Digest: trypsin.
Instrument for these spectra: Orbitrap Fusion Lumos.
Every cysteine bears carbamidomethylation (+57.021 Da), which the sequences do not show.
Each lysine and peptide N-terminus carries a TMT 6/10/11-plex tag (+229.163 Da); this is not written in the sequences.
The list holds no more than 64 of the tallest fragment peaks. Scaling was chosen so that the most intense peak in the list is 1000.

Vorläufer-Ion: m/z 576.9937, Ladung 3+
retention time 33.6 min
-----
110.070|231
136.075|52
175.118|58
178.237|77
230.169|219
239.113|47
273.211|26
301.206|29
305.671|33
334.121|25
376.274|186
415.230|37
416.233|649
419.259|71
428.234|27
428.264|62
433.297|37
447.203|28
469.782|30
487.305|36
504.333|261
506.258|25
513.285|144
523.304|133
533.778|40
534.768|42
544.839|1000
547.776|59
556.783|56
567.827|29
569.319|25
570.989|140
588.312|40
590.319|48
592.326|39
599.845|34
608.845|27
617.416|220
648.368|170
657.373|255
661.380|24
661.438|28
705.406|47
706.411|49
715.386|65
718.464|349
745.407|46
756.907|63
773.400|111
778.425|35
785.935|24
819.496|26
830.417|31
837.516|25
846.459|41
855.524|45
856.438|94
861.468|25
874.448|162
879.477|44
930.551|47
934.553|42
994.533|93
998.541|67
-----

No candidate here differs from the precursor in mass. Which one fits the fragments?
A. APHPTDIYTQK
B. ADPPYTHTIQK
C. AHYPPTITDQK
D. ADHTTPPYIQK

ADPPYTHTIQK, listed as B. b and y ions with a match: 3 for A, 15 for B, 4 for C and 7 for D.

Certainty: 99%
Identified fragments: 110.070 imm H | 136.075 imm Y | 230.169 tag ion | 239.113 int. TH | 273.211 a1 | 301.206 b1 | 376.274 y1 | 416.233 b2 | 419.259 y5-H2O 2+ | 428.264 y5 2+ | 469.782 y6-H2O 2+ | 487.305 y2-NH3 | 504.333 y2 | 506.258 b7 2+ | 513.285 b3 | 547.776 b8-H2O 2+ | 556.783 b8 2+ | 570.989 precursor-H2O 3+ | 592.326 b4-H2O | 599.845 y8-H2O 2+ | 608.845 y8 2+ | 617.416 y3 | 648.368 y9-H2O 2+ | 657.373 y9 2+ | 718.464 y4 | 745.407 a5 | 773.400 b5 | 837.516 y5-H2O | 846.459 a6 | 855.524 y5 | 856.438 b6-H2O | 874.448 b6